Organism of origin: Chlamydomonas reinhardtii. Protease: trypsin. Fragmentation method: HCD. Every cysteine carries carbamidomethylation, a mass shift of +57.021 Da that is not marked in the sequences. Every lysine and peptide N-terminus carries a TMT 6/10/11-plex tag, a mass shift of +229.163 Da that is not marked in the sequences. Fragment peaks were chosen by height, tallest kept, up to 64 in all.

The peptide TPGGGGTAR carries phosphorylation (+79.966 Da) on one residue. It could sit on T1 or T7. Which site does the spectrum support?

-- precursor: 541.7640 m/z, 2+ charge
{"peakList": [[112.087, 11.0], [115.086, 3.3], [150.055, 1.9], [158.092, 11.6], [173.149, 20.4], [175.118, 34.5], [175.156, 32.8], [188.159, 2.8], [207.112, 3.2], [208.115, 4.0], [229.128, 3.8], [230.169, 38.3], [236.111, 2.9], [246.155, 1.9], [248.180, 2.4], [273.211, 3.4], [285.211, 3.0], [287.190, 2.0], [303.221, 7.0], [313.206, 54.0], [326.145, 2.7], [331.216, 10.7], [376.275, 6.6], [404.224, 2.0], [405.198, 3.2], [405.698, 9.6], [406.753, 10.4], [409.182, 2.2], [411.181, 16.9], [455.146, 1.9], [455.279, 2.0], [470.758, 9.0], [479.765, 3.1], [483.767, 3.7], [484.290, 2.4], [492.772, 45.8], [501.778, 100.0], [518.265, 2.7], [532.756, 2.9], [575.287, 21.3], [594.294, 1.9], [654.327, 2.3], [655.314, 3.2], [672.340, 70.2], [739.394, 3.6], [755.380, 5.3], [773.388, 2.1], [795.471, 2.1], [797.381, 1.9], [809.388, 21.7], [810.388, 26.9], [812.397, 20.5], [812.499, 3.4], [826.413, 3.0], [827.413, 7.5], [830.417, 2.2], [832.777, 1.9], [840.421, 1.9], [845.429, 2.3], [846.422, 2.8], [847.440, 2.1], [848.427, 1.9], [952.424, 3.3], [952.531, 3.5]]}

Position of the modification: T1. Written out: T[+79.9663]PGGGGTAR. The fragment evidence, b1 at 411.181, y7 at 575.287 and y8 at 672.340, agrees with T1 but not with T7.

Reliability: 0.99
Annotated peaks: 175.118 (y1), 246.155 (y2), 404.224 (y4), 518.265 (y6), 575.287 (y7), 672.340 (y8), 411.181 (b1), 158.092 (y1-NH3), 229.128 (y2-NH3), 654.327 (y8-H2O), 655.314 (y8-NH3), 739.394 (b7-H3PO4), 492.772 (p-H3PO4++), 532.756 (p-H2O++), 326.145 (internal PGGGG), 112.087 (immonium R-NH3), 230.169 (whole tag)